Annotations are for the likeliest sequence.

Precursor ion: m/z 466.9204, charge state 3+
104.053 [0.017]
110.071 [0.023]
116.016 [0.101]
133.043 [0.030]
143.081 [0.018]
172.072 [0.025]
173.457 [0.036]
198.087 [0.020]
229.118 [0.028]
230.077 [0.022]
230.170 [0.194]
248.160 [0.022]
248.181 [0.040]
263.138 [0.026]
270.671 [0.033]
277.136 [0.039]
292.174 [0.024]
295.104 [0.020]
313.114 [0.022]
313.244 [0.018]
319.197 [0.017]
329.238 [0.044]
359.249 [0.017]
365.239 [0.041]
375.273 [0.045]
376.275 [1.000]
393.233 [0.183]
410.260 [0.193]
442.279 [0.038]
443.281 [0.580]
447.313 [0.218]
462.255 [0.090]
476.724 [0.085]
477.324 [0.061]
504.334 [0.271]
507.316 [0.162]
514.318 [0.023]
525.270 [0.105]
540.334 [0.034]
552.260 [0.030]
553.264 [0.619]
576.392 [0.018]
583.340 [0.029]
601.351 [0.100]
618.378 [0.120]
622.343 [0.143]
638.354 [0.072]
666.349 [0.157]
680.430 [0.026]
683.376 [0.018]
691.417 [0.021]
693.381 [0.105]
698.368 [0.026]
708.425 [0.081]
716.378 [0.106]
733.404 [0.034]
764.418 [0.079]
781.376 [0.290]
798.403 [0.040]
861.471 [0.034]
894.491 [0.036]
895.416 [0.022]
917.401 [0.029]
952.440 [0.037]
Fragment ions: y1 +K(tmt) at 376.275, y2 +A at 447.313, y3 +G at 504.334, y4 +N at 618.378, y5 +D at 733.404, b1 +(tmt)-Y at 393.233, b2 +C(cam) at 553.264, b3 +L at 666.349, b4 +D at 781.376, b5 +N at 895.416, b6 +G at 952.440, y1-NH3 at 359.249, y4-NH3 at 601.351, y5-NH3 at 716.378, a1 at 365.239, a2 at 525.270, a3 at 638.354, int NG at 172.072, int LD at 229.118, int DN at 230.077, Imm-C(cam) at 133.043, intact tag at 230.170
Likeliest peptide: (tmt)-YC(cam)LDNGAK(tmt) (near certain)
Matched intensity: 59%; Bond coverage: 7 of 7; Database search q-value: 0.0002
Likely interfering peptide: (tmt)-VNPPAADMK(tmt), charge 3, m/z 467.60; its peaks: b2 at 443.281, y2 at 507.316, b3 at 540.334, y3 at 622.343, y4 at 693.381, b5 at 708.425, y5 at 764.418, y6 at 861.471, b7 at 894.491

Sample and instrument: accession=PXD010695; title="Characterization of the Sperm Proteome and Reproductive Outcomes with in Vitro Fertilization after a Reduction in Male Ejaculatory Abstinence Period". The sample analysed here came from Homo sapiens. The study asks why semen from a short ejaculatory abstinence gives better sperm quality and IVF outcomes. Normal men gave a semen sample after 3–7 days of abstinence and a second one after 1–3 hours, and sperm proteomes and protein lysine modifications were compared between the two abstinence periods. Recorded for this sample: material: sperm from semen; clinical group: normal. Digestion was done with trypsin. Spectra were acquired by HCD fragmentation; the instrument was Orbitrap Fusion.